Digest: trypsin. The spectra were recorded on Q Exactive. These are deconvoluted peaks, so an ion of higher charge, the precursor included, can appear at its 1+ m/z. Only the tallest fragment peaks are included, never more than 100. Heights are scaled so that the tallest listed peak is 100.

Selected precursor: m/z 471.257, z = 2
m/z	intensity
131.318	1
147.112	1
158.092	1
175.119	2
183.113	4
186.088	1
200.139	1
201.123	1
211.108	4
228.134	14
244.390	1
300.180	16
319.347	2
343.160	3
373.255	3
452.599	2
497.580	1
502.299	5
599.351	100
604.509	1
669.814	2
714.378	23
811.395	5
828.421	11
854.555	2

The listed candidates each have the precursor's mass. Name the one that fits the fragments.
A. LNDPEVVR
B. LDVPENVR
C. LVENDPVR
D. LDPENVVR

Result: A, LNDPEVVR. Looking at matched b and y ions, we get 9 for A, 2 for B, 2 for C and 3 for D.

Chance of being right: 99%
Peak identities:
158.092,y1-NH3+
175.119,y1+
200.139,a2+
211.108,b2-NH3+
228.134,b2+
300.180,y5++
343.160,b3+
373.255,y3+
502.299,y4+
599.351,y5+
714.378,y6+
811.395,y7-NH3+
828.421,y7+